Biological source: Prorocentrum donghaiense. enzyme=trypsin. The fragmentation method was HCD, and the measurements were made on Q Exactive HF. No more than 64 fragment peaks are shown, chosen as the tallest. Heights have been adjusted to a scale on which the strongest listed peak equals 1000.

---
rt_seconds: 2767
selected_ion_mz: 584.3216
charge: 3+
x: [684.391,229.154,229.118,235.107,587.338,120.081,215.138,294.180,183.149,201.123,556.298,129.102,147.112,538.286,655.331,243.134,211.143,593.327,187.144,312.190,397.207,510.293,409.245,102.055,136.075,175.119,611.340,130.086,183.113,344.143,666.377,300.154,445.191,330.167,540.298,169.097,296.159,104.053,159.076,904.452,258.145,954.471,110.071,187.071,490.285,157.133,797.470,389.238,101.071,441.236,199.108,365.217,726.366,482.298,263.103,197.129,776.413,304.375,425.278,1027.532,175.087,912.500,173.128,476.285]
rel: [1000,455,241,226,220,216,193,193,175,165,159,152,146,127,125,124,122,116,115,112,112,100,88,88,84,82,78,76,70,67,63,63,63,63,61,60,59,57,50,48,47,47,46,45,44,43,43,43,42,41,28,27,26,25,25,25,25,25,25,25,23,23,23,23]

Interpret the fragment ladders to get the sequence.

In neutral form, the 3+ precursor at m/z 584.3216 has a mass of 1749.943 Da.

y ladder, read from the C-terminal end, beginning with water plus a proton (19.018):
y1 147.112: +128.094 = K
y3 389.238: +242.126 = a gap that fits E + L/I, or K + N (order open)
y4 490.285: +101.047 = T
y5 587.338: +97.053 = P
y6 684.391: +97.053 = P
y7 797.470: +113.079 = L/I
y8 912.500: +115.030 = D
y9 1027.532: +115.032 = D
Remaining mass between the last y ion and MH+: 723.42 = a gap (residues unknown)

The b-ion series, read from the N-terminus, with a start of 1.007 (one proton):
b2 229.118: +228.111 = a gap that fits D + L/I, or E + V, or M + P (order open)
b3 300.154: +71.036 = A
b4 397.207: +97.053 = P
b5 510.293: +113.086 = L/I
b6 611.340: +101.047 = T
b 954.471: +343.131 = a gap (residues unknown)

Joining the ladders at b 611.340 and y 1027.532: 113.09 = L/I

These steps get as far as [228.111]APLTLDDLPPT[242.126]K, leaving the gaps open. L = Leu or Ile.

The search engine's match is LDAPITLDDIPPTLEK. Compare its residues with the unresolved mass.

LD weighs 228.111, for the gap of 228.111.
LE weighs 242.127, for the gap of 242.126.
The whole peptide comes to 1749.940 Da, against 1749.943 measured.

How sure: 99%
Peaks accounted for:
  102.06 imm E
  129.10 y1-H2O
  130.09 y1-NH3
  147.11 y1
  159.08 internal DA-CO
  169.10 internal AP
  183.15 internal PI-CO
  187.07 internal DA
  187.14 internal IT-CO
  197.13 internal IT-H2O
  199.11 internal PT
  201.12 a2
  211.14 internal PI
  215.14 internal IT
  229.12 b2
  243.13 internal LE
  258.15 y2-H2O
  294.18 internal PIT-H2O
  296.16 internal PPT
  300.15 b3
  312.19 internal PIT
  330.17 internal TLD
  344.14 internal LDD
  389.24 y3
  397.21 b4
  409.25 internal IPPT
  425.28 internal PITL
  441.24 internal PTLE
  445.19 internal TLDD
  482.30 a5
  490.29 y4
  510.29 b5
  538.29 internal PPTLE
  540.30 internal PITLD
  587.34 y5
  593.33 b6-H2O
  611.34 b6
  655.33 internal PITLDD
  666.38 y6-H2O
  684.39 y6
  797.47 y7
  912.50 y8
  954.47 b9
  1027.53 y9